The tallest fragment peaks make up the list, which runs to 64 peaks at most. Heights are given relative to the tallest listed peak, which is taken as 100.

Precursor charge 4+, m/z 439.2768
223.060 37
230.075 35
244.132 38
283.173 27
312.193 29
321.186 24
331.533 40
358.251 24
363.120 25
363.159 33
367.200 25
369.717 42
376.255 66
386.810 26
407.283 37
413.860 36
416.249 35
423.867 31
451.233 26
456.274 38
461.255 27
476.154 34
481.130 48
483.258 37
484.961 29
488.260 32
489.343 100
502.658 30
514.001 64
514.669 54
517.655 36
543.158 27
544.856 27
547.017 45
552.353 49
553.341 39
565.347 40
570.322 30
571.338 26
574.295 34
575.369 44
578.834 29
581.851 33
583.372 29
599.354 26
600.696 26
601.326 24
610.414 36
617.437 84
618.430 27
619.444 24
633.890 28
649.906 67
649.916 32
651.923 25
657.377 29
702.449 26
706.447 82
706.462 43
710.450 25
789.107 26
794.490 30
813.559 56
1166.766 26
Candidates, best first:
1. VDKLNVKGSPVKITKK, probability 99%
Molecular formula: C79H144N22O22
Precursor mass error: -2.5 ppm
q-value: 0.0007
Measured neutral mass: 1753.078 Da
Stretches of unproven order: V6-S9, P10-V11, T14-K16
Fragment matches: {"358.25": "y3-H2O+", "376.26": "y3+", "407.28": "y7++", "456.27": "b4+", "489.34": "y4+", "514.00": "y14+++", "552.35": "y15+++", "570.32": "b5+", "617.44": "y5+", "649.92": "y12++", "706.45": "y13++", "813.56": "y7+", "1166.77": "y11-H2O+"}

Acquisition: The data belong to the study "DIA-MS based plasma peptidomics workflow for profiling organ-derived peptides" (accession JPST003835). The sample is from Mus musculus. Conditions of this sample: material: muscle; extract: endogenous peptide extract. Peptides analyzed as is, no protease digest. These spectra were measured on timsTOF HT.